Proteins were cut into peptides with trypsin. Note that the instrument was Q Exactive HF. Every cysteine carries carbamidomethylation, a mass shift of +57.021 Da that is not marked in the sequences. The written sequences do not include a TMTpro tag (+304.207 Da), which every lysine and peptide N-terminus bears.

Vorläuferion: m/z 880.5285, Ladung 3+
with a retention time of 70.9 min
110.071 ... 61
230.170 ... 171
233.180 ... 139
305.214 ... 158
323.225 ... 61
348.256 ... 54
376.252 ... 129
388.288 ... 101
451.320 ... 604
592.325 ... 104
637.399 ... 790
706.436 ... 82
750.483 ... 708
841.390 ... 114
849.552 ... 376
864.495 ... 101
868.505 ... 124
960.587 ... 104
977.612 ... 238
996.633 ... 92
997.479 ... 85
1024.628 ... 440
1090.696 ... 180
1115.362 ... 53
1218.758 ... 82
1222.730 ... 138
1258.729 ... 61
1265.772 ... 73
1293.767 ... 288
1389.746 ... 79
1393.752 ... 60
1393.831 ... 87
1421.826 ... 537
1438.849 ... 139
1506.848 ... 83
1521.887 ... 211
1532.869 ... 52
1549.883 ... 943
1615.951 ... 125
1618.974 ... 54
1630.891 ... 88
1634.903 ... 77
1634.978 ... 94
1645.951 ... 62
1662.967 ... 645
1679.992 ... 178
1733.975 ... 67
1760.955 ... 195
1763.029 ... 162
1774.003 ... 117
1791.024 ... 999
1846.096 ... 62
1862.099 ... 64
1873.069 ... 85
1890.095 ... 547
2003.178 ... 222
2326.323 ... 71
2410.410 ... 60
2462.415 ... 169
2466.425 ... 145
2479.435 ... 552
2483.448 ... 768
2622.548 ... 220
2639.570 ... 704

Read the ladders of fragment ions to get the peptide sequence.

Precursor m/z = 880.5285, charge = 3+, neutral mass = 2638.564 Da.

From the C-terminus, the y series, with water plus one proton (19.018) as its origin:
y1 451.320: +432.302 = K(+304.21)
y2 637.399: +186.079 = W
y3 750.483: +113.084 = L/I
y4 849.552: +99.069 = V
y5 977.612: +128.060 = Q
y6 1090.696: +113.084 = L/I
y7 1218.758: +128.062 = Q
y(n) 1615.951: +397.193 = residues left unassigned
The gap from the last y ion to the whole peptide (MH+) is 1023.62, which corresponds to residues left unassigned

b-ion ladder, read starting at the N-terminus, from a single proton (1.007):
b1 376.252: +375.245 = A with the terminal +304.21
b3 592.325: +216.073 = possibly D + T, or E + S
b4 1024.628: +432.303 = K(+304.21)
b6 1222.730: +198.102 = possibly P + T
b7 1293.767: +71.037 = A
b8 1421.826: +128.059 = Q
b9 1549.883: +128.057 = Q
b10 1662.967: +113.084 = L/I
b11 1791.024: +128.057 = Q
b12 1890.095: +99.071 = V
b13 2003.178: +113.083 = L/I
Final b -> MH+ less water: 618.38 = possibly K(+304.21) + W

These singly charged ions give only part of the sequence: A{216.073}K{198.102}AQQLQVLWK. Leu and Ile weigh the same, so both are written L.

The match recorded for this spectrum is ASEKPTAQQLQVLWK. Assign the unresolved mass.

216.073 Da is SE, whose residues add up to 216.075.
198.102 Da is PT, whose residues add up to 198.100.
The peptide's calculated mass is 2638.563 Da.

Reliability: 0.99
Peaks accounted for:
451.320: y_1
637.399: y_2
750.483: y_3
849.552: y_4
977.612: y_5
1090.696: y_6
1218.758: y_7
1615.951: y_11
376.252: b_1
592.325: b_3
1024.628: b_4
1222.730: b_6
1293.767: b_7
1421.826: b_8
1549.883: b_9
1662.967: b_10
1791.024: b_11
1890.095: b_12
2003.178: b_13
960.587: y_5-NH3
1532.869: b_9-NH3
1645.951: b_10-NH3
1774.003: b_11-NH3
1873.069: b_12-NH3
348.256: a_1
996.633: a_4
1265.772: a_7
1393.831: a_8
1521.887: a_9
1634.978: a_10
1763.029: a_11
1862.099: a_12
2639.570: precursor
305.214: tag ion